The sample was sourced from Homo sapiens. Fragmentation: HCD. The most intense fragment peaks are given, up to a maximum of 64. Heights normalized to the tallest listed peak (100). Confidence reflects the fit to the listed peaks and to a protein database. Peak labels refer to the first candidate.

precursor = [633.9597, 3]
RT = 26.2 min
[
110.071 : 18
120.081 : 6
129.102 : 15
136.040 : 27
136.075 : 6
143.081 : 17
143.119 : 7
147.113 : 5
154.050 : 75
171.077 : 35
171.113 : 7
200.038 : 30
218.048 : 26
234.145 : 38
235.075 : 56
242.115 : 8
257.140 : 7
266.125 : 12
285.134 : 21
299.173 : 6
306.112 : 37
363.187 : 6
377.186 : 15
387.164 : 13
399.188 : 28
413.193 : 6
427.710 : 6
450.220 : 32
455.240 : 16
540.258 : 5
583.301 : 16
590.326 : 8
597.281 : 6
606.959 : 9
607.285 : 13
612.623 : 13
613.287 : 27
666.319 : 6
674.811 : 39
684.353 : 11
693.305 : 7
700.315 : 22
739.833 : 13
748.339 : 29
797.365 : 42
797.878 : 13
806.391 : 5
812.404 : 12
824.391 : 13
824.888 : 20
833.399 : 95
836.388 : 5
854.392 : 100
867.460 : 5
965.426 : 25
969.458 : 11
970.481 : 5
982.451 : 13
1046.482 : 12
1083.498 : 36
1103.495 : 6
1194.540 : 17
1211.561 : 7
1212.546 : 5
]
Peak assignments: [(147.113, "y1"), (234.145, "y2"), (363.187, "y3"), (450.220, "y4"), (613.287, "y5"), (700.315, "y6"), (797.365, "y7"), (399.188, "y7++"), (854.392, "y8"), (982.451, "y9"), (1083.498, "y10"), (1211.561, "y11"), (674.811, "y12++"), (748.339, "y13++"), (797.878, "y14++"), (833.399, "y15++"), (235.075, "b2"), (306.112, "b3"), (1046.482, "b9"), (1103.495, "b10"), (129.102, "y1-H2O"), (836.388, "y8-H2O"), (965.426, "y9-NH3"), (1194.540, "y11-NH3"), (597.281, "y11-H2O++"), (739.833, "y13-NH3++"), (824.391, "y15-H2O++"), (824.888, "y15-NH3++"), (171.077, "b2-CH4SO"), (242.115, "b3-CH4SO"), (612.623, "precursor-CH4SO+++"), (143.119, "int AV-CO"), (171.113, "int AV"), (257.140, "int FH-CO"), (266.125, "int HQ"), (285.134, "int FH"), (413.193, "int FHQ"), (455.240, "int AVFH"), (110.071, "H immonium"), (120.081, "F immonium"), (136.075, "Y immonium")]
Leading candidate: SM[Oxidation]AVFHQTQGPSYSESK 99%
PTMs: oxidation on M2 | Elemental formula: C81H122N22O29S | Matched intensity: 73% | Protein match: Poliovirus receptor (PVR, P15151) | Protein positions: 74-90 | Species: Homo sapiens | Precursor neutral mass: 1898.857 Da